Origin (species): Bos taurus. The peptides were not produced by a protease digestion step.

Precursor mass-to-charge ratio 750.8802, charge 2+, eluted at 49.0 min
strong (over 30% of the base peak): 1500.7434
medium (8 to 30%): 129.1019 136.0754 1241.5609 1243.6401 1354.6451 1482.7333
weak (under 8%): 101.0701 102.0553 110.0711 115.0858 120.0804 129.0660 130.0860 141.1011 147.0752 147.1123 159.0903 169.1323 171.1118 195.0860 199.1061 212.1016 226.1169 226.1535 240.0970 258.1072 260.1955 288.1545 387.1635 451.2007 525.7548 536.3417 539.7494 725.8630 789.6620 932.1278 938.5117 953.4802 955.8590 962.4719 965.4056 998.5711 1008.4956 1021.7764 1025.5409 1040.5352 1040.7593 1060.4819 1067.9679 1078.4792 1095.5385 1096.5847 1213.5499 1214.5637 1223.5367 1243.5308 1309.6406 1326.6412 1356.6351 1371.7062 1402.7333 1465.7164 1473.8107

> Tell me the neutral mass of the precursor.
With 1.00728 as the proton mass, (m/z − 1.00728) × 2 = 1499.746 Da.

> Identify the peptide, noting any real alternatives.
1) EQFASMRDLYIK (prob. 99%)

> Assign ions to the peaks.
147.11 [y1]; 260.20 [y2]; 536.34 [y4]; 938.51 [y7]; 1025.54 [y8]; 1096.58 [y9]; 1243.64 [y10]; 1371.71 [y11]; 258.11 [b2]; 965.41 [b8]; 1078.48 [b9]; 539.75 [b9++]; 1241.56 [b10]; 1354.65 [b11]; 129.10 [y1-H2O]; 130.09 [y1-NH3]; 240.10 [b2-H2O]; 387.16 [b3-H2O]; 1060.48 [b9-H2O]; 1223.54 [b10-H2O]; 102.06 [a1]; 1326.64 [a11]; 1500.74 [precursor]; 101.07 [Q immonium]; 120.08 [F immonium]; 136.08 [Y immonium]

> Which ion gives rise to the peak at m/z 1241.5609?
That peak, m/z 1241.5609, is b10: the first 10 residues (EQFASMRDLY), charge 1+.

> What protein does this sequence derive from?
Ras-related protein Rap-2c (RAP2C, Q08DI5), residues 62 to 73 (other genes whose proteins hold it: 2).

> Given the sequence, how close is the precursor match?
The calculated m/z is 750.8794, so the error is +1.1 ppm.